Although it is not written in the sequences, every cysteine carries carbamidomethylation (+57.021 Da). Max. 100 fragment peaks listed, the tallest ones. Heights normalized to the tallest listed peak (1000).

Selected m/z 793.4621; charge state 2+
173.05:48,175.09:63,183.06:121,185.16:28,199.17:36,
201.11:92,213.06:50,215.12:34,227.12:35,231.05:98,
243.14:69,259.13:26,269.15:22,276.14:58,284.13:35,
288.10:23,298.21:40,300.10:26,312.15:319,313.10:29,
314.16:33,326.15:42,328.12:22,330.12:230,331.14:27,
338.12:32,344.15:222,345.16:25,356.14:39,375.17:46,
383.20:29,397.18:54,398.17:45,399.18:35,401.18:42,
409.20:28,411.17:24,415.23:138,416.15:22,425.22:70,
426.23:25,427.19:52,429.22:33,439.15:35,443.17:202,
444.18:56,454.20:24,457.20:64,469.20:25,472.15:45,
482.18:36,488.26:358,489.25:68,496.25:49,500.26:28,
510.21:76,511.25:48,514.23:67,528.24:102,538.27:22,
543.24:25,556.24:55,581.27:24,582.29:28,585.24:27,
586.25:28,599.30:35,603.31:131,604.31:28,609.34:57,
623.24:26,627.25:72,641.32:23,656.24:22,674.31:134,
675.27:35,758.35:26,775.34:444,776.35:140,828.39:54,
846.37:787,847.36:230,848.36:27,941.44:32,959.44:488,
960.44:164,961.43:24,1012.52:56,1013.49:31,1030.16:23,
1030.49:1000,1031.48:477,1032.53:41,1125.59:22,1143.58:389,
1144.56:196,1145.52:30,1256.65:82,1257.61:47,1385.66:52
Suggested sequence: VTELIALATADLVTR [99%]
Formula: C70H124N18O23; Calculated monoisotopic mass: 1584.9087 Da; Precursor error: +0.6 ppm; Matched intensity: 78%; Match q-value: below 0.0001; From protein: Carbohydrate-selective porin OprB (Tery_4466, Q10WC1); Position in protein: 63-77; Protein's organism: Trichodesmium erythraeum; Order taken from the database: V1-T2
Matched peaks: y1 at 175.09, y2 at 276.14, y3 at 375.17, y4 at 488.26, y5 at 603.31, y6 at 674.31, y7 at 775.34, y8 at 846.37, y9 at 959.44, y10 at 1030.49, y11 at 1143.58, y12 at 1256.65, y13 at 1385.66, b2 at 201.11, b3 at 330.12, b4 at 443.17, b5 at 556.24, b6 at 627.25, y2-NH3 at 259.13, y5-H2O at 585.24, y5-NH3 at 586.25, y6-H2O at 656.24, y7-NH3 at 758.35, y8-H2O at 828.39, y9-H2O at 941.44, y10-H2O at 1012.52, y11-H2O at 1125.59, b2-H2O at 183.06, b3-H2O at 312.15, b4-H2O at 425.22, b5-H2O at 538.27, b6-H2O at 609.34, a2 at 173.05, a4 at 415.23, a5 at 528.24, a6 at 599.30, b4-H2O isotope at 426.23, b4 isotope at 444.18, y4 isotope at 489.25, y5 isotope at 604.31, y6 isotope at 675.27, y7 isotope at 776.35, y8 isotope at 847.36, y9 isotope at 960.44, y10 isotope at 1031.48, y11 isotope at 1144.56, y12 isotope at 1257.61

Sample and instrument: The sample derives from Trichodesmium erythraeum IMS101. Recorded for this sample: strain: IMS101. The proteins were cleaved with trypsin. Data acquired on Orbitrap Fusion. Fragment m/z values are accurate only to about 0.5.